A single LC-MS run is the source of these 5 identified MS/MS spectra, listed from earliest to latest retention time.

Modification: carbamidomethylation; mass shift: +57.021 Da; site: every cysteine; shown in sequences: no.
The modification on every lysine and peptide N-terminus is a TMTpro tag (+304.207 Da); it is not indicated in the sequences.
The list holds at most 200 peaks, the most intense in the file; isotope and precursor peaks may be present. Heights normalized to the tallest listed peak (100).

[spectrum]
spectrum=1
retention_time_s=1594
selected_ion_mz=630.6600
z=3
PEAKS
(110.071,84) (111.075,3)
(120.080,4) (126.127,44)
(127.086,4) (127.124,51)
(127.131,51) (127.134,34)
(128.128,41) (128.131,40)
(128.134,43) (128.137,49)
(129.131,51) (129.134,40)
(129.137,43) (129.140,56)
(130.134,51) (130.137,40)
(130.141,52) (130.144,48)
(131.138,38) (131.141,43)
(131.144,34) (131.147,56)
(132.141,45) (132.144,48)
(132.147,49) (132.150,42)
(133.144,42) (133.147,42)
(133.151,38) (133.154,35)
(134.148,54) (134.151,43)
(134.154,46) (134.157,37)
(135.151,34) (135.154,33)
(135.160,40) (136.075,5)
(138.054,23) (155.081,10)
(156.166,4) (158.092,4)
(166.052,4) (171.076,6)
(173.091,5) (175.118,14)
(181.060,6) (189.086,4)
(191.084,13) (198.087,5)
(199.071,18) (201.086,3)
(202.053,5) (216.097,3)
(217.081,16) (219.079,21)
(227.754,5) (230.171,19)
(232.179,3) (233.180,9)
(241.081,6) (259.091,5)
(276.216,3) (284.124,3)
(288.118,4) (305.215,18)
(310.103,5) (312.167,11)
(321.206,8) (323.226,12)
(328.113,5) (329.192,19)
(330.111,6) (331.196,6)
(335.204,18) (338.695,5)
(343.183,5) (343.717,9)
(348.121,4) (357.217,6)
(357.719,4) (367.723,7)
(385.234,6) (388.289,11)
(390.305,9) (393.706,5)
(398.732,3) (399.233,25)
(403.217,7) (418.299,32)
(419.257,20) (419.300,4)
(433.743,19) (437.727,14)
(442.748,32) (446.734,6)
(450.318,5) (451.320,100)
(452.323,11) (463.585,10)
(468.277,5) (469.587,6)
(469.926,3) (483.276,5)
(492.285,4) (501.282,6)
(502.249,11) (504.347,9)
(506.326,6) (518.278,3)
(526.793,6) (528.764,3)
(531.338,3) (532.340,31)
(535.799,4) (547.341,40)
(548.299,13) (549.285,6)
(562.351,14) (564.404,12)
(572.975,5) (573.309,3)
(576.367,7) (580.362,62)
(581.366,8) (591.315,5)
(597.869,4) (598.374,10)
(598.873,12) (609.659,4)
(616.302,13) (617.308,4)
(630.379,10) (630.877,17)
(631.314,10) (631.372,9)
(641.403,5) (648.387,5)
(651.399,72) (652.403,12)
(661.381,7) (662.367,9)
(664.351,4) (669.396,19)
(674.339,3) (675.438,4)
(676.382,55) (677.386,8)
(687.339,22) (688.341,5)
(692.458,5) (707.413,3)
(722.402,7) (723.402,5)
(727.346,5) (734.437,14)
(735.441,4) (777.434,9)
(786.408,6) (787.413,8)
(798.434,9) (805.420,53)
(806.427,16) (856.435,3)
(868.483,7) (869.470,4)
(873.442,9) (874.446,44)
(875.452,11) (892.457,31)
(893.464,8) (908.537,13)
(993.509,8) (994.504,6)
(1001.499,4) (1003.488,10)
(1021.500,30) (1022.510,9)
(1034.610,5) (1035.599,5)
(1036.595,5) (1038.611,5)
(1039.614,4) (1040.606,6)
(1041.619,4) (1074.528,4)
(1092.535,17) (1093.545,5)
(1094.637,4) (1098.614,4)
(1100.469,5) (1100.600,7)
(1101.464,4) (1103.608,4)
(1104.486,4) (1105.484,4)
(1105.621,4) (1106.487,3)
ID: IEEESEAM[+15.9949]AEK (99%)
Share of listed intensity explained: 68% | Bonds covered: 10 of 10 | Residues whose order the peaks leave open: none
What each peak is: y1 = 451.320 | y2 = 580.362 | y3 = 651.399 | y4 = 798.434 | y5 = 869.470 | b1 = 418.299 | b2 = 547.341 | b3 = 676.382 | b4 = 805.420 | b5 = 892.457 | b6 = 1021.500 | b7 = 1092.535 | y2-H2O = 562.351 | y4-CH4SO = 734.437 | b4-H2O = 787.413 | b5-H2O = 874.446 | b6-H2O = 1003.488 | b7-H2O = 1074.528 | a1 = 390.305 | a3 = 648.387 | a4 = 777.434 | a6 = 993.509 | int. SEA = 288.118 | int. EAM[+15.9949]-H2O = 330.111 | int. EAM[+15.9949] = 348.121 | cleaved tag = 305.215 | reporter = 126.127 | reporter = 127.124 | reporter = 127.131 | reporter = 127.134 | reporter = 128.128 | reporter = 128.131 | reporter = 128.134 | reporter = 128.137 | reporter = 129.131 | reporter = 129.134 | reporter = 129.137 | reporter = 129.140 | reporter = 130.134 | reporter = 130.137 | reporter = 130.141 | reporter = 130.144 | reporter = 131.138 | reporter = 131.141 | reporter = 131.144 | reporter = 131.147 | reporter = 132.141 | reporter = 132.144 | reporter = 132.147 | reporter = 132.150 | reporter = 133.144 | reporter = 133.147 | reporter = 133.151 | reporter = 133.154 | reporter = 134.148 | reporter = 134.151 | reporter = 134.154 | reporter = 134.157 | reporter = 135.151 | reporter = 135.154 | reporter = 135.160 | b1 iso1 = 419.300 | y1 iso1 = 452.323 | y2 iso1 = 581.366 | y3 iso1 = 652.403 | b3 iso1 = 677.386 | y4-CH4SO iso1 = 735.441 | b4 iso1 = 806.427 | b5-H2O iso1 = 875.452 | b5 iso1 = 893.464 | a6 iso1 = 994.504 | b6 iso1 = 1022.510 | b7 iso1 = 1093.545

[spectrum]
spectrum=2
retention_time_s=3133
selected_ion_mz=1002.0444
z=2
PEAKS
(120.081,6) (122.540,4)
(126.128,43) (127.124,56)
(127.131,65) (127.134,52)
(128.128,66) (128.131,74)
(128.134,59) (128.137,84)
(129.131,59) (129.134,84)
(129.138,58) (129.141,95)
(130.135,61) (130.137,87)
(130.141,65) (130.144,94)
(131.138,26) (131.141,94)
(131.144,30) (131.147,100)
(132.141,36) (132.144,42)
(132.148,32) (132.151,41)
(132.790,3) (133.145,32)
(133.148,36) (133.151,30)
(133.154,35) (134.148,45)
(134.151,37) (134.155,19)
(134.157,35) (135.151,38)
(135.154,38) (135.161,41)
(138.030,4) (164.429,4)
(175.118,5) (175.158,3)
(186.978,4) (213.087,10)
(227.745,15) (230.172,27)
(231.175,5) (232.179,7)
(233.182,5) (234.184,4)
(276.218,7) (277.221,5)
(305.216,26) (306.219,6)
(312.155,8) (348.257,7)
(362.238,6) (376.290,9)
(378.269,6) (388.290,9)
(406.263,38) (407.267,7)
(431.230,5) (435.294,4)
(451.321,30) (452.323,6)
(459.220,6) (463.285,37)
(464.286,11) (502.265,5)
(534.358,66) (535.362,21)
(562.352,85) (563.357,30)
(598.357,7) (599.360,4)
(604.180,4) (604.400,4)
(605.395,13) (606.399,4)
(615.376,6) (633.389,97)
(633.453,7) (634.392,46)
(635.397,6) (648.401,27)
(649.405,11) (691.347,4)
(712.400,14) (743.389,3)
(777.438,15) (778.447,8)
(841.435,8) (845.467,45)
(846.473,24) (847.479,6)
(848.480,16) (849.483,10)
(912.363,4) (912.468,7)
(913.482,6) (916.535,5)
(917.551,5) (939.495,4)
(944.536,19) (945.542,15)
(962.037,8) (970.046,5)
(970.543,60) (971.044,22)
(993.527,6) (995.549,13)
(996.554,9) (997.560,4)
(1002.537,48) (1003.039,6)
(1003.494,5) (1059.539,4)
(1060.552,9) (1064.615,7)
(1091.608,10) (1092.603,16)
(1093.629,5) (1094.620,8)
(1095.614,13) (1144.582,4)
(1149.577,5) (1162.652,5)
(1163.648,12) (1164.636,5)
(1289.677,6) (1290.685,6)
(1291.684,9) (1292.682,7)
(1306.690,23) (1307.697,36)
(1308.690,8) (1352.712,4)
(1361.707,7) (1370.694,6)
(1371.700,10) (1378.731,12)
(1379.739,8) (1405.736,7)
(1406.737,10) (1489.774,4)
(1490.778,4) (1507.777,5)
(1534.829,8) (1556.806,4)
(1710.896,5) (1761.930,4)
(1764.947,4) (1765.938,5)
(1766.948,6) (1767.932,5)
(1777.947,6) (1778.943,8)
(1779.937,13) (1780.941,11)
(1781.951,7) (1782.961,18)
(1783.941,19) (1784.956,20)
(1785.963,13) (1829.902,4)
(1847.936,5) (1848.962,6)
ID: TGVAPDVFAENM[+15.9949]K (99%)
Share of listed intensity explained: 82% | Bonds covered: 11 of 12 | Residues whose order the peaks leave open: P5-D6
What each peak is: y1 = 451.321 | y2 = 598.357 | y3 = 712.400 | y4 = 841.435 | y5 = 912.468 | y6 = 1059.539 | y9 = 1370.694 | b1 = 406.263 | b2 = 463.285 | b3 = 562.352 | b4 = 633.389 | b6 = 845.467 | b7 = 944.536 | b8 = 1091.608 | b9 = 1162.652 | b10 = 1291.684 | b11 = 1405.736 | y3-CH4SO = 648.401 | y4-CH4SO = 777.438 | y5-CH4SO = 848.480 | y6-CH4SO = 995.549 | y7-CH4SO = 1094.620 | y9-CH4SO = 1306.690 | b4-H2O = 615.376 | a1 = 378.269 | a2 = 435.294 | a3 = 534.358 | a4 = 605.395 | parent-CH4SO²⁺ = 970.046 | parent-NH3²⁺ = 993.527 | int. PD = 213.087 | int. PDV = 312.155 | int. PDVF = 459.220 | imm(F) = 120.081 | cleaved tag = 305.216 | reporter = 126.128 | reporter = 127.124 | reporter = 127.131 | reporter = 127.134 | reporter = 128.128 | reporter = 128.131 | reporter = 128.134 | reporter = 128.137 | reporter = 129.131 | reporter = 129.134 | reporter = 129.138 | reporter = 129.141 | reporter = 130.135 | reporter = 130.137 | reporter = 130.141 | reporter = 130.144 | reporter = 131.138 | reporter = 131.141 | reporter = 131.144 | reporter = 131.147 | reporter = 132.141 | reporter = 132.144 | reporter = 132.148 | reporter = 132.151 | reporter = 133.145 | reporter = 133.148 | reporter = 133.151 | reporter = 133.154 | reporter = 134.148 | reporter = 134.151 | reporter = 134.155 | reporter = 134.157 | reporter = 135.151 | reporter = 135.154 | reporter = 135.161 | cleaved tag iso1 = 306.219 | b1 iso1 = 407.267 | y1 iso1 = 452.323 | b2 iso1 = 464.286 | a3 iso1 = 535.362 | b3 iso1 = 563.357 | y2 iso1 = 599.360 | a4 iso1 = 606.399 | b4 iso1 = 634.392 | b4 iso2 = 635.397 | y3-CH4SO iso1 = 649.405 | y4-CH4SO iso1 = 778.447 | b6 iso1 = 846.473 | b6 iso2 = 847.479 | y5-CH4SO iso1 = 849.483 | b7 iso1 = 945.542 | y6-CH4SO iso1 = 996.554 | y6-CH4SO iso2 = 997.560 | b10 iso1 = 1292.682 | y9-CH4SO iso1 = 1307.697 | y9-CH4SO iso2 = 1308.690 | b11 iso1 = 1406.737

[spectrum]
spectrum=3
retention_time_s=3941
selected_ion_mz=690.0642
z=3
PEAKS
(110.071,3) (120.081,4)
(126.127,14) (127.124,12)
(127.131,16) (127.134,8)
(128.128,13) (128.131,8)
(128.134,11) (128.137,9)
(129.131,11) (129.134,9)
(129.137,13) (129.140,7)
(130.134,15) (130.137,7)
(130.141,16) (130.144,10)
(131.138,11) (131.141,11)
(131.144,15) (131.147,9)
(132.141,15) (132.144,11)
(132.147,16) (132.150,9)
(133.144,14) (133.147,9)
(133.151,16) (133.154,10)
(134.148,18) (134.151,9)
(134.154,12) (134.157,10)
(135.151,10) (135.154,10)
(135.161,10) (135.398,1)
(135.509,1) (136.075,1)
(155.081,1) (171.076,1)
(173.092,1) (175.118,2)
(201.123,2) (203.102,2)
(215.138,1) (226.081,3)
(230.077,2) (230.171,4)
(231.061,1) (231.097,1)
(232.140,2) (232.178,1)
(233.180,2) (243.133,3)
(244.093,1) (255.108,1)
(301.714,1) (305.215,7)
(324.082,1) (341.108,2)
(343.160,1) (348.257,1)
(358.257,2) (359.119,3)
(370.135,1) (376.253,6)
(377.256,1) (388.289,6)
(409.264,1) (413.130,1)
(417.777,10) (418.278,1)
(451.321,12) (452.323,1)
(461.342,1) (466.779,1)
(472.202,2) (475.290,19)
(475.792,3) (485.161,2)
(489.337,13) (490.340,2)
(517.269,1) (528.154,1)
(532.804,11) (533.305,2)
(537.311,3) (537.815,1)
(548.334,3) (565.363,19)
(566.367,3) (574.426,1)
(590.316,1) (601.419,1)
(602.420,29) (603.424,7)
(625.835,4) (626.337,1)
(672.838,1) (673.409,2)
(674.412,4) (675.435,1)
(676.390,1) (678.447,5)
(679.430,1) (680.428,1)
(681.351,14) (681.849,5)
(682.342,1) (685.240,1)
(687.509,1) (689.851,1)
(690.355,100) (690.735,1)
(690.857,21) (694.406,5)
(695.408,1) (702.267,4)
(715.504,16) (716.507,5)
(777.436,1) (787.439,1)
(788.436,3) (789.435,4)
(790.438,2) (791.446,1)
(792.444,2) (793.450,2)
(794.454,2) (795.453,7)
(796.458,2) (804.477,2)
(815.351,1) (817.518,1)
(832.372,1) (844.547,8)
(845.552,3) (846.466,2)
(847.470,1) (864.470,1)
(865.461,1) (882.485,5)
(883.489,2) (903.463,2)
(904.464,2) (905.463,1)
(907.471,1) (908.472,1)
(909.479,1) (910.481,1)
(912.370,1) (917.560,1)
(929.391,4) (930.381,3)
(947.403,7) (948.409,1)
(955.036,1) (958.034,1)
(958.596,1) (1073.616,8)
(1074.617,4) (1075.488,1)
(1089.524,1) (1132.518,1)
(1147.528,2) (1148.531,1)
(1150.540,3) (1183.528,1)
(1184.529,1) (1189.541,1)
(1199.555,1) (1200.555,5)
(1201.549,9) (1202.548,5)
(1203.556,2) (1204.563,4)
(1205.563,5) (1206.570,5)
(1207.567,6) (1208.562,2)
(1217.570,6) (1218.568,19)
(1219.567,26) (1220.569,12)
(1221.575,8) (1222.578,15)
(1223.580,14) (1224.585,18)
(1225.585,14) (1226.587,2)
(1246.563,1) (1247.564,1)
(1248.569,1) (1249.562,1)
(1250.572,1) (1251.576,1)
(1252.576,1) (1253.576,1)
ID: AILLENDLSTENK (99%)
Share of listed intensity explained: 53% | Bonds covered: 12 of 12 | Residues whose order the peaks leave open: none
What each peak is: y1 = 451.321 | y2 = 565.363 | y3 = 694.406 | y4 = 795.453 | y5 = 882.485 | b1 = 376.253 | b2 = 489.337 | b3 = 602.420 | b4 = 715.504 | b5 = 844.547 | b6 = 958.596 | b7 = 1073.616 | y2-NH3 = 548.334 | y3-H2O = 676.390 | y4-H2O = 777.436 | y5-H2O = 864.470 | y5-NH3 = 865.461 | a1 = 348.257 | a2 = 461.342 | a3 = 574.426 | a4 = 687.509 | int. END-H2O = 341.108 | int. NDL = 343.160 | int. END = 359.119 | int. LEND = 472.202 | cleaved tag = 305.215 | reporter = 126.127 | reporter = 127.124 | reporter = 127.131 | reporter = 127.134 | reporter = 128.128 | reporter = 128.131 | reporter = 128.134 | reporter = 128.137 | reporter = 129.131 | reporter = 129.134 | reporter = 129.137 | reporter = 129.140 | reporter = 130.134 | reporter = 130.137 | reporter = 130.141 | reporter = 130.144 | reporter = 131.138 | reporter = 131.141 | reporter = 131.144 | reporter = 131.147 | reporter = 132.141 | reporter = 132.144 | reporter = 132.147 | reporter = 132.150 | reporter = 133.144 | reporter = 133.147 | reporter = 133.151 | reporter = 133.154 | reporter = 134.148 | reporter = 134.151 | reporter = 134.154 | reporter = 134.157 | reporter = 135.151 | reporter = 135.154 | reporter = 135.161 | b1 iso1 = 377.256 | y1 iso1 = 452.323 | b2 iso1 = 490.340 | y2 iso1 = 566.367 | b3 iso1 = 603.424 | y3 iso1 = 695.408 | b4 iso1 = 716.507 | y4 iso1 = 796.458 | b5 iso1 = 845.552 | y5 iso1 = 883.489 | b7 iso1 = 1074.617

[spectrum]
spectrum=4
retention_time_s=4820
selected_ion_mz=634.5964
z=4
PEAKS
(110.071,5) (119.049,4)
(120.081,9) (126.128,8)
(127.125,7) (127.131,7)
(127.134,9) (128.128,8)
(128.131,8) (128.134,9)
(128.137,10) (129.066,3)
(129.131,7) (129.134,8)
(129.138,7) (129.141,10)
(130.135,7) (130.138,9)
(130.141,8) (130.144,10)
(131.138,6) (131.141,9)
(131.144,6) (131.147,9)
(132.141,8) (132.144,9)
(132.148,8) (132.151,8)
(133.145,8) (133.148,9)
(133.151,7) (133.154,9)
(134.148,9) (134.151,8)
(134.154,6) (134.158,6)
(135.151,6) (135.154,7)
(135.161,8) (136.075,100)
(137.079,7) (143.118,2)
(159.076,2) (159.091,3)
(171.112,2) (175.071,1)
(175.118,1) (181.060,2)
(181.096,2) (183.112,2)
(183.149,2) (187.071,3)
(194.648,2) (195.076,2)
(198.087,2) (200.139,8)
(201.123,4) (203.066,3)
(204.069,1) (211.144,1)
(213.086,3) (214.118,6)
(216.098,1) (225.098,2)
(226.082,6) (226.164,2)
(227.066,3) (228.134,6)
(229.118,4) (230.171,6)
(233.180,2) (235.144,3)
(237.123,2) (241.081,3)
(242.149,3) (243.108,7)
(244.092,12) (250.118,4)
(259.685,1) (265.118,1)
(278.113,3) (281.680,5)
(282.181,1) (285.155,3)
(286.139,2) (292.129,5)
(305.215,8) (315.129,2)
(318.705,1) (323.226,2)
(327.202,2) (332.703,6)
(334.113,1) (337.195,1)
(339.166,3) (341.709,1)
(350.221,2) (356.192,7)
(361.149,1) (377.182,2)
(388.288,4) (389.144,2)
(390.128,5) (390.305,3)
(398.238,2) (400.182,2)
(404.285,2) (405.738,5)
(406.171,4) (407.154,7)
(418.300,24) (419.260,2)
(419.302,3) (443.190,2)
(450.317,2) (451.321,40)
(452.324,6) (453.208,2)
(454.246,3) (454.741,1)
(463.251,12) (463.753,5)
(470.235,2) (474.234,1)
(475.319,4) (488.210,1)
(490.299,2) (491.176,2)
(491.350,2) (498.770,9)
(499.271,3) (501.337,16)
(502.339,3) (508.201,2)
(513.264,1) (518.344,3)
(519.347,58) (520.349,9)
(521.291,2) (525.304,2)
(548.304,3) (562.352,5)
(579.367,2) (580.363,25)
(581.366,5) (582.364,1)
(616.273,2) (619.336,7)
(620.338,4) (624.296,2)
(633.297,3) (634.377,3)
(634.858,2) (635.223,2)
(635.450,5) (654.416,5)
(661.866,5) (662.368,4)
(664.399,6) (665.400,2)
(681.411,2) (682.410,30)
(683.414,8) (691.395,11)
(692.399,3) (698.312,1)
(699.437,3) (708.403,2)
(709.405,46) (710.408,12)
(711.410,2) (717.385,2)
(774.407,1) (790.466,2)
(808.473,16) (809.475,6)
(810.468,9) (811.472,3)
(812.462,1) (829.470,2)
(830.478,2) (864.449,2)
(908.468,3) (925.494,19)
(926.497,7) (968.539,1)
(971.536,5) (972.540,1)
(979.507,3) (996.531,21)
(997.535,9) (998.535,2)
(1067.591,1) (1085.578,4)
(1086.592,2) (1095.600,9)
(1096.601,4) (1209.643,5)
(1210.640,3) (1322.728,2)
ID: LTYQDAVNLQNYVEEK (99%)
Share of listed intensity explained: 80% | Bonds covered: 15 of 15 | Residues whose order the peaks leave open: none
What each peak is: y1 = 451.321 | y1²⁺ = 226.164 | y2 = 580.363 | y3 = 709.405 | y4 = 808.473 | y5 = 971.536 | y6 = 1085.578 | b1 = 418.300 | b2 = 519.347 | b3 = 682.410 | b4 = 810.468 | b5 = 925.494 | b6 = 996.531 | b7 = 1095.600 | b8 = 1209.643 | b9 = 1322.728 | y2-H2O = 562.352 | y2-H2O²⁺ = 281.680 | y3-H2O = 691.395 | y4-H2O = 790.466 | b2-H2O = 501.337 | b3-H2O = 664.399 | b5-NH3 = 908.468 | b6-NH3 = 979.507 | a1 = 390.305 | a2 = 491.350 | a3 = 654.416 | a6 = 968.539 | int. AV-CO = 143.118 | int. DA-CO = 159.076 | int. AV = 171.112 | int. DA = 187.071 | int. NL-CO = 200.139 | int. VE-CO = 201.123 | int. VN = 214.118 | int. QD-CO = 216.098 | int. NL = 228.134 | int. VE = 229.118 | int. TY-CO = 237.123 | int. LQ = 242.149 | int. QN = 243.108 | int. QD = 244.092 | int. NY-CO = 250.118 | int. TY = 265.118 | int. NY = 278.113 | int. AVN = 285.155 | int. DAV = 286.139 | int. YQ = 292.129 | int. QDA = 315.129 | int. VNL = 327.202 | int. NLQ = 356.192 | int. NYV = 377.182 | int. AVNL = 398.238 | int. DAVN = 400.182 | int. QNY = 406.171 | int. YQD = 407.154 | int. NLQN = 470.235 | int. TYQD = 508.201 | imm(Y) = 136.075 | cleaved tag = 305.215 | reporter = 126.128 | reporter = 127.125 | reporter = 127.131 | reporter = 127.134 | reporter = 128.128 | reporter = 128.131 | reporter = 128.134 | reporter = 128.137 | reporter = 129.131 | reporter = 129.134 | reporter = 129.138 | reporter = 129.141 | reporter = 130.135 | reporter = 130.138 | reporter = 130.141 | reporter = 130.144 | reporter = 131.138 | reporter = 131.141 | reporter = 131.144 | reporter = 131.147 | reporter = 132.141 | reporter = 132.144 | reporter = 132.148 | reporter = 132.151 | reporter = 133.145 | reporter = 133.148 | reporter = 133.151 | reporter = 133.154 | reporter = 134.148 | reporter = 134.151 | reporter = 134.154 | reporter = 134.158 | reporter = 135.151 | reporter = 135.154 | reporter = 135.161 | imm(Y) iso1 = 137.079 | y2-H2O²⁺ iso1 = 282.181 | b1 iso1 = 419.302 | y1 iso1 = 452.324 | b2-H2O iso1 = 502.339 | b2 iso1 = 520.349 | y2 iso1 = 581.366 | y2 iso2 = 582.364 | b3-H2O iso1 = 665.400 | b3 iso1 = 683.414 | y3-H2O iso1 = 692.399 | y3 iso1 = 710.408 | y3 iso2 = 711.410 | y4 iso1 = 809.475 | b4 iso1 = 811.472 | b5 iso1 = 926.497 | y5 iso1 = 972.540 | b6 iso1 = 997.535 | b6 iso2 = 998.535 | b7 iso1 = 1096.601 | b8 iso1 = 1210.640

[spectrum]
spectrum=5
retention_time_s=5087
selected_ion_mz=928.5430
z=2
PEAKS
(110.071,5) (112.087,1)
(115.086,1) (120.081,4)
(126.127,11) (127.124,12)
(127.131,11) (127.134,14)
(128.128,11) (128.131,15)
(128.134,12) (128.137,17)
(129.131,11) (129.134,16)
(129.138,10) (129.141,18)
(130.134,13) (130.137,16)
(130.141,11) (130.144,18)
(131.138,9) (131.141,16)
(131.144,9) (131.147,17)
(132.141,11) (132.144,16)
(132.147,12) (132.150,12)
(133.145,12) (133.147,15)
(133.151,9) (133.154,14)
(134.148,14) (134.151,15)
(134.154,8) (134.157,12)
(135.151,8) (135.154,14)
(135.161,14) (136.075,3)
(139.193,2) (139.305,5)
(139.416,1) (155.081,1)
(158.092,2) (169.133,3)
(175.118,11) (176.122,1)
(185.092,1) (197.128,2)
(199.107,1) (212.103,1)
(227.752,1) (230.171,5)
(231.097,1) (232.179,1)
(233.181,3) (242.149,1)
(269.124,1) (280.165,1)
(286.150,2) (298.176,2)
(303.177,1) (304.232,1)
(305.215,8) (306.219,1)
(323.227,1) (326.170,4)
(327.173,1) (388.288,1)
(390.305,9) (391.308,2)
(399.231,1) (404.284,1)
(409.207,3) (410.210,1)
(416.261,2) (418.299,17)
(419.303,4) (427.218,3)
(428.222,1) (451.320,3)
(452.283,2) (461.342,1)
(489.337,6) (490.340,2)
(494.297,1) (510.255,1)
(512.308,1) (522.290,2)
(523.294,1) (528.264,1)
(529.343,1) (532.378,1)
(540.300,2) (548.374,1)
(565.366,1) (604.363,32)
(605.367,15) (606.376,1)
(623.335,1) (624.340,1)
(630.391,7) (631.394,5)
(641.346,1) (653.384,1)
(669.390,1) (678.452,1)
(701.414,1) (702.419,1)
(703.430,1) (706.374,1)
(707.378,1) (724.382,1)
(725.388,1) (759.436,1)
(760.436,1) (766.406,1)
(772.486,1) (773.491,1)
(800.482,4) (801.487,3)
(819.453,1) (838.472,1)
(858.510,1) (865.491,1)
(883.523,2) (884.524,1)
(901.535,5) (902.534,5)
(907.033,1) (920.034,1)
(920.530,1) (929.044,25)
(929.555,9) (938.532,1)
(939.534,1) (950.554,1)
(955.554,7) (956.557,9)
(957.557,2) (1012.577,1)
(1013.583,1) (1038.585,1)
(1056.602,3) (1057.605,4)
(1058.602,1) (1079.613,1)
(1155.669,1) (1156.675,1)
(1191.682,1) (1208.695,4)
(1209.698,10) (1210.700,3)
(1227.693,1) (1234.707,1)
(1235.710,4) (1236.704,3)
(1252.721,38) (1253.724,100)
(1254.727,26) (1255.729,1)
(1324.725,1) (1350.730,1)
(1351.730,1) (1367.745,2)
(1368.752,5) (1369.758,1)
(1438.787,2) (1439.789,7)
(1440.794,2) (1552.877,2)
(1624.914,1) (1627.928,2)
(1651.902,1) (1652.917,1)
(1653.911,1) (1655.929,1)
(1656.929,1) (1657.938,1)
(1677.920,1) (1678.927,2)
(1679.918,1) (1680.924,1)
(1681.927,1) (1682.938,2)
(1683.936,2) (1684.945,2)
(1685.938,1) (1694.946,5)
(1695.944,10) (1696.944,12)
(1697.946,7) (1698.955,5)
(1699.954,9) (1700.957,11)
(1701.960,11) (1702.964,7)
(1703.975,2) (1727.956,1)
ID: LADPVTPVETILQR (99%)
Share of listed intensity explained: 64% | Bonds covered: 13 of 13 | Residues whose order the peaks leave open: none
What each peak is: y1 = 175.118 | y2 = 303.177 | y3 = 416.261 | y4 = 529.343 | y5 = 630.391 | y6 = 759.436 | y7 = 858.510 | y8 = 955.554 | y9 = 1056.602 | y10 = 1155.669 | y11 = 1252.721 | y12 = 1367.745 | y13 = 1438.787 | b1 = 418.299 | b2 = 489.337 | b3 = 604.363 | b4 = 701.414 | b5 = 800.482 | b6 = 901.535 | y1-NH3 = 158.092 | y2-NH3 = 286.150 | y3-NH3 = 399.231 | y8-NH3 = 938.532 | y9-H2O = 1038.585 | y11-H2O = 1234.707 | y11-NH3 = 1235.710 | y12-NH3 = 1350.730 | b6-H2O = 883.523 | b9-H2O = 1208.695 | a1 = 390.305 | a2 = 461.342 | a5 = 772.486 | parent-NH3²⁺ = 920.034 | int. PVT-H2O = 280.165 | int. PVT = 298.176 | int. PVE = 326.170 | int. TPVE = 427.218 | int. PVTPV = 494.297 | int. PVETI = 540.300 | int. PVTPVE = 623.335 | int. PVETIL = 653.384 | imm(R-NH3) = 112.087 | cleaved tag = 305.215 | reporter = 126.127 | reporter = 127.124 | reporter = 127.131 | reporter = 127.134 | reporter = 128.128 | reporter = 128.131 | reporter = 128.134 | reporter = 128.137 | reporter = 129.131 | reporter = 129.134 | reporter = 129.138 | reporter = 129.141 | reporter = 130.134 | reporter = 130.137 | reporter = 130.141 | reporter = 130.144 | reporter = 131.138 | reporter = 131.141 | reporter = 131.144 | reporter = 131.147 | reporter = 132.141 | reporter = 132.144 | reporter = 132.147 | reporter = 132.150 | reporter = 133.145 | reporter = 133.147 | reporter = 133.151 | reporter = 133.154 | reporter = 134.148 | reporter = 134.151 | reporter = 134.154 | reporter = 134.157 | reporter = 135.151 | reporter = 135.154 | reporter = 135.161 | y1 iso1 = 176.122 | cleaved tag iso1 = 306.219 | int. PVE iso1 = 327.173 | a1 iso1 = 391.308 | b1 iso1 = 419.303 | int. TPVE iso1 = 428.222 | b2 iso1 = 490.340 | b3 iso1 = 605.367 | b3 iso2 = 606.376 | int. PVTPVE iso1 = 624.340 | y5 iso1 = 631.394 | y6 iso1 = 760.436 | a5 iso1 = 773.491 | b5 iso1 = 801.487 | b6-H2O iso1 = 884.524 | b6 iso1 = 902.534 | parent-NH3²⁺ iso1 = 920.530 | y11-NH3 iso1 = 1236.704 | y12-NH3 iso1 = 1351.730

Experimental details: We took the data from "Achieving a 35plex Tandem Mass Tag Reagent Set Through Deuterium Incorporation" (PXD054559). The sample originates from Homo sapiens. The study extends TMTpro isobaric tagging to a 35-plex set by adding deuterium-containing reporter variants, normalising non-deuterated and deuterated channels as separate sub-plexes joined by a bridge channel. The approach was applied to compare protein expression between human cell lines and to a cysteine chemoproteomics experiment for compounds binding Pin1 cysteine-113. The sample: material: cells. Proteolytic enzyme: trypsin. These are HCD spectra.